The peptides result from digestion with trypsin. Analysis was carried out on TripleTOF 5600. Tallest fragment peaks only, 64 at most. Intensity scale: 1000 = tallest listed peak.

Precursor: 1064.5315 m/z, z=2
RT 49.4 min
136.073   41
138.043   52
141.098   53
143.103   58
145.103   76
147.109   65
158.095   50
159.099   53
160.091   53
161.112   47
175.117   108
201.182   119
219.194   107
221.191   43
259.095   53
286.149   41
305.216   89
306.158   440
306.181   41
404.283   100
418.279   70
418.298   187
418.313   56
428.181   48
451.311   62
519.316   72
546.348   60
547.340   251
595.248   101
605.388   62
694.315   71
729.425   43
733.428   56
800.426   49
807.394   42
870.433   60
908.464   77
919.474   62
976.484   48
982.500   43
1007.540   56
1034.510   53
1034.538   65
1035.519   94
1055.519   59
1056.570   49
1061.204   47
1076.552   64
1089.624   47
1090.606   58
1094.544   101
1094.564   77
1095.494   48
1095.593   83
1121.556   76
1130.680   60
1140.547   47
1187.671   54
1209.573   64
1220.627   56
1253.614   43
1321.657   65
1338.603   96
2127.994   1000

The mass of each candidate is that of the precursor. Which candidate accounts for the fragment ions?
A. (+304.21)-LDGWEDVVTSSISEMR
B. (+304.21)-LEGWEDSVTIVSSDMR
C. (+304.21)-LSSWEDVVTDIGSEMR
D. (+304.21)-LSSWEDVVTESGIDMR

Choice B, (+304.21)-LEGWEDSVTIVSSDMR.

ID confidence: secure
Fragment annotation: 158.10 y1-NH3, 175.12 y1, 306.16 y2, 418.30 b1, 547.34 b2, 595.25 y5, 694.32 y6, 807.39 y7, 908.46 y8, 919.47 b5, 1034.51 b6, 1055.52 precursor-H2O++, 1076.55 y10-H2O, 1094.54 y10, 1121.56 b7, 1209.57 y11, 1220.63 b8, 1321.66 b9, 1338.60 y12